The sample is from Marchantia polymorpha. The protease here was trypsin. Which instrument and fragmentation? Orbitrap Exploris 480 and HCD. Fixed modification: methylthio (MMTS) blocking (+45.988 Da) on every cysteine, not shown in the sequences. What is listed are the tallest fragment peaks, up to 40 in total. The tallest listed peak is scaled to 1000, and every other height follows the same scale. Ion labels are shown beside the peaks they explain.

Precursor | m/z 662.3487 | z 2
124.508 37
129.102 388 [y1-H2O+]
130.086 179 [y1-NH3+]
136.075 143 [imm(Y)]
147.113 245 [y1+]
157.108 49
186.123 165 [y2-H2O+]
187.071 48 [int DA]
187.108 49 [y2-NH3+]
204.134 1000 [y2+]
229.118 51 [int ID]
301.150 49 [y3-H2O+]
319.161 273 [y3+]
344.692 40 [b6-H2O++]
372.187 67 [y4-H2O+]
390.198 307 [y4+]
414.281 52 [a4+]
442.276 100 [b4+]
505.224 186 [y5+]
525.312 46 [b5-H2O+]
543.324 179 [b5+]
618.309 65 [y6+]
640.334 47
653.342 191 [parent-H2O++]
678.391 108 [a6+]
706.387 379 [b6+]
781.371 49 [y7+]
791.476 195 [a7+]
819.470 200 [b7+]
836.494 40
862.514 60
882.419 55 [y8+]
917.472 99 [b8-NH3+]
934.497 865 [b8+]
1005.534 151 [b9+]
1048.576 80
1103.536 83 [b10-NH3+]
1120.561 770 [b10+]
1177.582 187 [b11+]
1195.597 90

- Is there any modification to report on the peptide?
  Modifications to report: none.

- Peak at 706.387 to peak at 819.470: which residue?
  That is a gap of 113.083, so it matches leucine or isoleucine (L/I) (residue mass 113.084).

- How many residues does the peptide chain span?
  Residues: 12.

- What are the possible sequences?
  RTAITYIDADGK
Reliability: 0.99

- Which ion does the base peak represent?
  The peak at m/z 204.134 is y2+: the last 2 residues (GK), charge 1+.

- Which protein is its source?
  Plasma membrane ATPase (AXG93_3856s1110, A0A176VXJ0), residues 413 to 424.

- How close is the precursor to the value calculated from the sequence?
  The computed m/z is 662.3488; the error is therefore -0.1 ppm.